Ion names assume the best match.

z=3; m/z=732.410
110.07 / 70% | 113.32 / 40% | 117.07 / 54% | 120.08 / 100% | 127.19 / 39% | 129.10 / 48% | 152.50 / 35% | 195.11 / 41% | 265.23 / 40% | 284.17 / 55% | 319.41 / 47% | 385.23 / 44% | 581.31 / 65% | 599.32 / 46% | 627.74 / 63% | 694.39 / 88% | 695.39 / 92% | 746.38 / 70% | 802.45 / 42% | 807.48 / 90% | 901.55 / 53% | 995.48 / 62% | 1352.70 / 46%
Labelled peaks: 581.31 is y5, 694.39 is y6 +L, 807.48 is y7 +I, 802.45 is b7, 120.08 is immonium F
Possible sequences:
* RIFGNLTVMENLILATYAR, probability 0.60
Precursor neutral mass: 2194.208 Da

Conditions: Recorded for this sample: material: cells; genotype: wild type; treatment: electron donor: ethanol; dose: 20 mM; medium: sulfate basal medium with cobalt and vitamin B12; time: mid-exponential phase. The proteins underwent trypsin digestion. Spectra from Orbitrap Exploris 480, fragmentation method HCD.